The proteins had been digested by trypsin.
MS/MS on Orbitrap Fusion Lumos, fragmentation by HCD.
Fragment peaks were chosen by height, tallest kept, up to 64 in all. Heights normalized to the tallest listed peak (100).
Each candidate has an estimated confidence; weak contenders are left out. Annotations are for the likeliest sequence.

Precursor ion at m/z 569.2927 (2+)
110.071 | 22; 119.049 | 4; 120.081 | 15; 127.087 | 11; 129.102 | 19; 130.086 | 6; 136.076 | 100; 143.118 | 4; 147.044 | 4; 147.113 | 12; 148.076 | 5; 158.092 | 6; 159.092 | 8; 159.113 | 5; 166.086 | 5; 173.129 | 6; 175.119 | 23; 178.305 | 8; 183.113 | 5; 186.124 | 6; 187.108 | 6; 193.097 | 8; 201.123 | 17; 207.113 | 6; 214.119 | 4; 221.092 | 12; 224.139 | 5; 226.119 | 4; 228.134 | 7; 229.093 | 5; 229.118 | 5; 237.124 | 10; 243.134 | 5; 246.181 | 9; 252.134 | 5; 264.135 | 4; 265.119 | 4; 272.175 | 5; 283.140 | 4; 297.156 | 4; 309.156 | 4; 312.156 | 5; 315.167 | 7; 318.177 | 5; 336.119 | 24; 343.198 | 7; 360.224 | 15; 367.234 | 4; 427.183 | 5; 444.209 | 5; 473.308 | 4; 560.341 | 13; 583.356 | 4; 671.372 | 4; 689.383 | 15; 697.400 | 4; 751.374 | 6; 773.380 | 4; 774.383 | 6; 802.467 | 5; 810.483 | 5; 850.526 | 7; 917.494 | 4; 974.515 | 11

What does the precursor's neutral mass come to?
It is 1136.571 Da, since (m/z − 1.00728) × 2 gives that value.

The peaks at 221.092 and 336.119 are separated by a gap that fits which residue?
Observed 115.027, residue mass 115.027, matched to aspartate (D).

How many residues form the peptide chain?
10 amino acid residues.

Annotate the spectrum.
136.08 → immonium Y
336.12 → b3
129.10 → y1-H2O
201.12 → internal-SI
689.38 → y6
360.22 → y3
560.34 → y5
221.09 → b2
147.11 → y1
974.52 → y9
246.18 → y2
193.10 → a2
228.13 → internal-IN
315.17 → internal-SIN
343.20 → y3-NH3
173.13 → internal-SI-CO
186.12 → internal-NV-CO
130.09 → y1-NH3
802.47 → y7
229.12 → internal-DI
444.21 → internal-ESIN
183.11 → internal-SI-H2O
243.13 → internal-IE
671.37 → y6-H2O
917.49 → y8
473.31 → y4
297.16 → internal-SIN-H2O
214.12 → internal-NV

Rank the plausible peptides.
YGDIESINVK (very strong, 99%)